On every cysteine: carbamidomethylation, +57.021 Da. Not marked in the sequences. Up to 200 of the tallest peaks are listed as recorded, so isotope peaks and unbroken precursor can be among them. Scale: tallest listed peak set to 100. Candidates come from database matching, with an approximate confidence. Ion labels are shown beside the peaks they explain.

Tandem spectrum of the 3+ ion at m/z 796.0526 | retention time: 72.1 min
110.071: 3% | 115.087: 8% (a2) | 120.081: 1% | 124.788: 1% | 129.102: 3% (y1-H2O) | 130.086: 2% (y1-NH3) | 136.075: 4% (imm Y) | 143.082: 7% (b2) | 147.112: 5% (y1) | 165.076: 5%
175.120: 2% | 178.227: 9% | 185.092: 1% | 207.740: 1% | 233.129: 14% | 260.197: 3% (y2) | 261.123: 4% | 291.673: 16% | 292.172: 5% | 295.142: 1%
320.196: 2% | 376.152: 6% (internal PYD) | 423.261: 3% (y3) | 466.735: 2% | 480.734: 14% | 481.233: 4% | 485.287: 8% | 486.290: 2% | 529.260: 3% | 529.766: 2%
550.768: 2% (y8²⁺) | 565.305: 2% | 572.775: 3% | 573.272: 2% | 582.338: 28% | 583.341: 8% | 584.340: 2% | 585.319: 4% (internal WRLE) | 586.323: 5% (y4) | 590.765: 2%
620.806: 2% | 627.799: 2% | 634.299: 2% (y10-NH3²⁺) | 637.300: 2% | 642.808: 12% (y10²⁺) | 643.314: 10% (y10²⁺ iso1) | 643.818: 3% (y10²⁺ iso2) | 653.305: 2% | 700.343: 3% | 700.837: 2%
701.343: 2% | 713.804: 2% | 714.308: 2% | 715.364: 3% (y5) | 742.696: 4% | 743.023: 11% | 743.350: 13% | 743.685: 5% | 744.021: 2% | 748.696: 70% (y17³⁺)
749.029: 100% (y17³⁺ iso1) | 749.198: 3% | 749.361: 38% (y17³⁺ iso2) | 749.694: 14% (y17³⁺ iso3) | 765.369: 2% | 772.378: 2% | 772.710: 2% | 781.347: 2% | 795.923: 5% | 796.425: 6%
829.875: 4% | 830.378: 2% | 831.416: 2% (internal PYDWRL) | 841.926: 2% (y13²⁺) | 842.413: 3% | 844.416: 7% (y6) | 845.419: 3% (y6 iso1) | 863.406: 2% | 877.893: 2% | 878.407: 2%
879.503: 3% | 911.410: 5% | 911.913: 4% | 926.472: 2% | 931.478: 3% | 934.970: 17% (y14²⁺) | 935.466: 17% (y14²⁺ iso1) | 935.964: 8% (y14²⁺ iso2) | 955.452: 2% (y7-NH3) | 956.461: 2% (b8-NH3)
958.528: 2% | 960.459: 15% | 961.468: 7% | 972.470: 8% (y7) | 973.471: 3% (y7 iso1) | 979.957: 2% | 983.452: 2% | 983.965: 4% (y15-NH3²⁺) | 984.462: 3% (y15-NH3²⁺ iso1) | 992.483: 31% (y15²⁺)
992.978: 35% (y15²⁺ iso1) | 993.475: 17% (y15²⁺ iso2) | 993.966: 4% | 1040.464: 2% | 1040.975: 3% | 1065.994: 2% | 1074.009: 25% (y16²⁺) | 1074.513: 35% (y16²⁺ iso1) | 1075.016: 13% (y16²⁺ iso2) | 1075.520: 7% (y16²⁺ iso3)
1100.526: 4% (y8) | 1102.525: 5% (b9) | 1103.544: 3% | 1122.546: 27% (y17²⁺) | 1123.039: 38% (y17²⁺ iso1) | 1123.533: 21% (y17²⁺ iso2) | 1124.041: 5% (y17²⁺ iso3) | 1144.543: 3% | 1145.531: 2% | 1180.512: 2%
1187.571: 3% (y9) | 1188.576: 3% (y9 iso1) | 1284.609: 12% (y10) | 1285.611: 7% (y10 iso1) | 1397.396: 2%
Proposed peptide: AAPYDWRLEPSQQEEYYLK (very high)
Modified residues: none | Theoretical neutral mass: 2385.1277 Da | Precursor mass error: +3.5 ppm | Observed mass: 2385.136 Da

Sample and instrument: The digest was prepared with trypsin. Peptides were fragmented with HCD and the spectra were recorded on Orbitrap Fusion Lumos.